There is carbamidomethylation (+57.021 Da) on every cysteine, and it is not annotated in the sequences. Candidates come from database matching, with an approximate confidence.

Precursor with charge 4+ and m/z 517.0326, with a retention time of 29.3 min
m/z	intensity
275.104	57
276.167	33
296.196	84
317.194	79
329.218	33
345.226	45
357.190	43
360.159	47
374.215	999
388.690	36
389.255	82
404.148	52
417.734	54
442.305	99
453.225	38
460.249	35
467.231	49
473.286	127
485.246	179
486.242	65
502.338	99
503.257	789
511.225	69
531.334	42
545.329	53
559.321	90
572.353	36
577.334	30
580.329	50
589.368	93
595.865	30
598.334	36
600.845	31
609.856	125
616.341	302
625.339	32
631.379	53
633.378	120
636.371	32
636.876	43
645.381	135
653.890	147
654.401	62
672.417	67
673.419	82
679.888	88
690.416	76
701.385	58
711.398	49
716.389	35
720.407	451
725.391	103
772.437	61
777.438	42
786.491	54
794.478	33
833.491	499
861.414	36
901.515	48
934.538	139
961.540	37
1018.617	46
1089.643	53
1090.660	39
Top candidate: SIKLFTSKIAEACLEGAAR
Posterior probability: 0.99
Molecular formula: C90H153N25O28S
Calculated monoisotopic mass: 2064.1038 Da
Error: -1.2 ppm
Species: Myxococcus xanthus
Measured neutral mass: 2064.101 Da
Identified fragments:
374.215,y4
503.257,y5
616.341,y6
485.246,y5-H2O
645.381,b12^2
609.856,b11^2
725.391,b13^2
442.305,b4
502.338,int. IKLF
589.368,b5
389.255,int. KLF
317.194,y3
690.416,b6
672.417,b6-H2O
545.329,b10^2
1018.617,b9
357.190,y4-NH3
636.876,b12-H2O^2 M+1
777.438,b7
572.353,b5-NH3
598.334,y6-H2O
388.690,y7^2
716.389,b13-H2O^2
329.218,b3
636.371,b12-H2O^2
600.845,b11-H2O^2

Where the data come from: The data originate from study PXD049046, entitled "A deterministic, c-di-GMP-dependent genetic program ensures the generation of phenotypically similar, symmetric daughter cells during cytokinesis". Derived from Myxococcus xanthus. The study asks how the diguanylate cyclase DmxA is recruited to the cell division site in Myxococcus xanthus and how its cytokinesis-timed c-di-GMP burst yields phenotypically similar daughter cells. Proximity labelling with miniTurbo-tagged baits (DmxA, FtsK) versus an sfGFP-miniTurbo control was used in cephalexin-treated cells to find divisome partners. Conditions of this sample: material: cells; treatment: biotin 100 µM and cephalexin 35 µg/ml; time: 4 h; medium: 1% CTT liquid medium; extract: streptavidin enrichment of biotinylated proteins, on-bead tryptic digest. Cleaved with trypsin. Instrument: Orbitrap Exploris 480, HCD.